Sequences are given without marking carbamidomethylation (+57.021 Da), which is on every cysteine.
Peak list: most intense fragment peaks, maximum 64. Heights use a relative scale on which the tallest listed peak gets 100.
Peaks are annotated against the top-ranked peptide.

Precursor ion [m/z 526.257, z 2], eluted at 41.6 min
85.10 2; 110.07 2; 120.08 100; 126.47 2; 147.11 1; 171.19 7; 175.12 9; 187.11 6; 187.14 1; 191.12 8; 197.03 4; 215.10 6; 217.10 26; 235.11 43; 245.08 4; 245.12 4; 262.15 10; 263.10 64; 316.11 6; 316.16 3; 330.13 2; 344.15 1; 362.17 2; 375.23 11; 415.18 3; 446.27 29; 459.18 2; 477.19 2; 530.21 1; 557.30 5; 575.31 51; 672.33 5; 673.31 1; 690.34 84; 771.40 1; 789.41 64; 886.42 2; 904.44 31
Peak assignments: imm F at 120.08; y(1) at 175.12; DV-CO internal at 187.11; DV internal at 215.10; a(2) at 235.11; DE internal at 245.08; y(2)-NH3 at 245.12; y(2) at 262.15; b(2) at 263.10; DEA internal at 316.11; DVD internal at 330.13; VDE internal at 344.15; b(3) at 362.17; y(3) at 375.23; VDEA internal at 415.18; y(4) at 446.27; b(4)-H2O at 459.18; b(4) at 477.19; y(5)-H2O at 557.30; y(5) at 575.31; y(6)-H2O at 672.33; y(6)-NH3 at 673.31; y(6) at 690.34; y(7)-H2O at 771.40; y(7) at 789.41; y(8)-H2O at 886.42; y(8) at 904.44
Proposed sequence: FDVDEAISR, almost certain
Theoretical neutral mass: 1050.4982 Da
Matched intensity: 90%
Bonds covered: 8 of 8
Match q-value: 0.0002
Taxon: Sordaria macrospora
Neutral mass: 1050.499 Da
Specificity: one end was not made by the enzyme

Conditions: The sample was sourced from Sordaria macrospora. Sample conditions: strain: R19027 (wild type); genotype: wild type; genome: PRJNA391581; material: mycelium; time: 7 days; medium: BMM liquid medium; method: trypsin digestion, pH 8. The protease here was trypsin.